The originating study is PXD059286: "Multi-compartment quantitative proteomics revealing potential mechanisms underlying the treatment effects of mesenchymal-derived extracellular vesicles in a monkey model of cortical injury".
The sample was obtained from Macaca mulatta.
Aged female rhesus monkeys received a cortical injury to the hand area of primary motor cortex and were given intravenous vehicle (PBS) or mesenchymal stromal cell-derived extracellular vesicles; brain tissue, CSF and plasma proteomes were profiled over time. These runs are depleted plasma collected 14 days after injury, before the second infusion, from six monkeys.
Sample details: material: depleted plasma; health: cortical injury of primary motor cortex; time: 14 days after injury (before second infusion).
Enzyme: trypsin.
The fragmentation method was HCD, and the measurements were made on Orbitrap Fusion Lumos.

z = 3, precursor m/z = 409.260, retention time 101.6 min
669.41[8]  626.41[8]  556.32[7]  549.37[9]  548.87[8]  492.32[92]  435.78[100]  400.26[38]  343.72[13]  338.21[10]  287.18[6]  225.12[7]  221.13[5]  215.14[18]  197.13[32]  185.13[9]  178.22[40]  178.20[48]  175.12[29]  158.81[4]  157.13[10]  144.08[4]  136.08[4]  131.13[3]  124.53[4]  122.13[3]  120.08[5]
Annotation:
175.12: y_1+ +R
287.18: y_4++ +RLE
343.72: y_5++ +I
400.26: y_6++ +L
435.78: y_7++ +A
492.32: y_8++ +L
548.87: y_9++ +L
556.32: y_4-NH3+
669.41: y_5-NH3+
225.12: b_2-H2O+
338.21: b_3-H2O+
215.14: a_2+
157.13: internal LA-CO
185.13: internal LA
549.37: y_9++ isotope
Match: ELLALIRLER, firm
PTMs: none
Monoisotopic mass: 1224.7554 Da
Matched intensity: 69%
Backbone bonds with an ion: 7 of 9
Taxon: Macaca mulatta
Precursor neutral mass: 1224.758 Da
Residues the ladder does not order: R7-E9